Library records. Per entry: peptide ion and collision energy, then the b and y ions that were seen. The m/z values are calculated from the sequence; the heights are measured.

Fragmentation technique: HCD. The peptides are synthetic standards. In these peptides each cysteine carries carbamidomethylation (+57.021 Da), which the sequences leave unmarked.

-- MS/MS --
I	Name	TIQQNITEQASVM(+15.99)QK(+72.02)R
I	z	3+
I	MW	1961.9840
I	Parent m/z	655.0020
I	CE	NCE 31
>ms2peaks
175.119 100 y1;
215.139 61 b2;
325.668 21 y4++;
343.198 19 b3;
375.202 23 y5++;
375.235 21 y2;
418.718 1 y6++;
454.237 6 y7++;
471.256 36 b4;
503.294 48 y3;
585.299 42 b5;
633.311 14 y10++;
650.329 93 y4;
698.383 23 b6;
749.397 41 y5;
799.431 19 b7;
810.904 3 y13++;
836.429 96 y6;
907.467 48 y7;
931.475 1 y15++;
1035.525 13 y8;
1056.532 2 b9;
1127.569 1 b10;
1164.568 7 y9;
1265.615 4 y10

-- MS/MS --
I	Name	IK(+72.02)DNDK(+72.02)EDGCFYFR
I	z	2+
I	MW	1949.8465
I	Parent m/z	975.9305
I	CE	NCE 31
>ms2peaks
175.119 100 y1;
314.207 75 b2;
322.187 55 y2;
429.234 56 b3;
485.251 59 y3;
580.259 14 b9++;
632.319 34 y4;
647.282 2 y9++;
658.304 16 b5;
704.796 1 y10++;
733.809 2 b11++;
849.371 10 y6;
858.420 6 b6;
888.875 4 b13++;
987.463 4 b7;
1102.490 2 b8;
1466.610 17 b11

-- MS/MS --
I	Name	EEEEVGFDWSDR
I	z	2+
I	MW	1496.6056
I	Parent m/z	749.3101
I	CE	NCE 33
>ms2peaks
175.119 26 y1;
259.092 42 b2;
290.146 3 y2;
377.178 9 y3;
388.135 7 b3;
517.178 5 b4;
563.257 38 y4;
678.284 17 y5;
825.353 15 y6;
882.374 100 y7;
981.442 37 y8;
1110.485 15 y9;
1239.528 12 y10

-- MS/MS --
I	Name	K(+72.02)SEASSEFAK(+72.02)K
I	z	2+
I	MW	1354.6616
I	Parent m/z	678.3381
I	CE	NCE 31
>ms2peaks
147.113 100 y1;
288.155 71 b2;
347.229 44 y2;
391.208 4 y6++;
417.198 100 b3;
418.266 28 y3;
488.235 26 b4;
575.267 21 b5;
578.280 1 y10++;
605.285 17 b10++;
694.377 10 y5;
781.409 35 y6;
868.441 60 y7;
938.410 2 b8;
939.478 74 y8;
1009.447 6 b9;
1068.521 84 y9;
1155.553 67 y10

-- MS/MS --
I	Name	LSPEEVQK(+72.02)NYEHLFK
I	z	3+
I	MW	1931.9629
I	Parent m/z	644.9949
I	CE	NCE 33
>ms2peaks
147.113 100 y1;
201.123 83 b2;
204.136 17 y3++;
294.181 51 y2;
298.176 15 b3;
407.265 33 y3;
427.219 18 b4;
475.740 18 y7++;
544.324 25 y4;
639.828 19 y9++;
673.367 33 y5;
820.402 17 b13++;
836.430 52 y6;
866.931 45 y13++;
950.473 95 y7;
1150.589 46 y8;
1278.648 28 y9;
1377.716 18 y10